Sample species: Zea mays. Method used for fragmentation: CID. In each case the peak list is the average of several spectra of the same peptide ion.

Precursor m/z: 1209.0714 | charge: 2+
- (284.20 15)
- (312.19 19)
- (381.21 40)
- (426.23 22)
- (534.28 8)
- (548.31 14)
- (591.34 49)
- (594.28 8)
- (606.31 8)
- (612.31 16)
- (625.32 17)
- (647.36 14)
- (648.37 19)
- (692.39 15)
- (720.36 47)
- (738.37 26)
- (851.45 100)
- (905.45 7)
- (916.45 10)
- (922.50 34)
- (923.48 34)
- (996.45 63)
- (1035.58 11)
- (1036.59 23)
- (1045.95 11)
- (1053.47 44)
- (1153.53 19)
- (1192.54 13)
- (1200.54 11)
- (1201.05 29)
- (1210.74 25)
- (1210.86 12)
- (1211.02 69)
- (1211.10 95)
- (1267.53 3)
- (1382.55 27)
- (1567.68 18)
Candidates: {"[Acetyl]-AVVNPTNLAIDDDDDDTPISFK": "high, 90%"}
Modifications: acetylation on the N-terminus
Matched peaks: 381.21 (y3); 591.34 (y5); 692.39 (y6); 1267.53 (y11); 1382.55 (y12); 996.45 (y18++); 1053.47 (y19++); 312.19 (b3); 426.23 (b4); 738.37 (b7); 851.45 (b8); 922.50 (b9); 1035.58 (b10); 606.31 (b6-H2O); 720.36 (b7-H2O); 905.45 (b9-NH3); 284.20 (a3); 1200.54 (prec-NH3++); 1201.05 (prec-NH3++ M+1)